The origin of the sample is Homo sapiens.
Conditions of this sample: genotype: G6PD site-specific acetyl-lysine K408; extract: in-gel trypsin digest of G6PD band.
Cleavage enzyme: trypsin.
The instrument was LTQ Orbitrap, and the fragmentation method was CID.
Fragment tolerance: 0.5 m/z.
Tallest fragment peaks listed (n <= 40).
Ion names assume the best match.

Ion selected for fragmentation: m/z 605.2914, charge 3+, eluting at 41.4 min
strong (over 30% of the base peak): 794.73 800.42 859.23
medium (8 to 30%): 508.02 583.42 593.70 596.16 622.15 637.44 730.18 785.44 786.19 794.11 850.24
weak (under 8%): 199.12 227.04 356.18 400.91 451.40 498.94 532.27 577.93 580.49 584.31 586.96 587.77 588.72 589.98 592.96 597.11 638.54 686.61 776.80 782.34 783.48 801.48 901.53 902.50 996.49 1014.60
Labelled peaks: 637.44 -> y5; 901.53 -> y7 +TY; 451.40 -> y7++; 622.15 -> y10++ +LDL; 686.61 -> y11++ +E; 730.18 -> y12++ +S; 794.73 -> y13++ +E; 859.23 -> y14++ +E; 227.04 -> b2 +PE; 356.18 -> b3 +E; 785.44 -> y13-H2O++; 850.24 -> y14-H2O++; 996.49 -> b9-H2O; 199.12 -> a2; 508.02 -> y8++ or b9++; 800.42 -> b7 or y6; 638.54 -> y5 isotope; 902.50 -> y7 isotope
Suggested sequence: PEESELDLTYGNRYK, very strong
Mods: none; Elemental formula: C79H120N20O29; Monoisotopic mass: 1812.8530 Da; Precursor mass error: -0.4 ppm; Explained intensity: 70%; Species: Homo sapiens; Observed mass: 1812.852 Da; Cleavage: one end was not made by the enzyme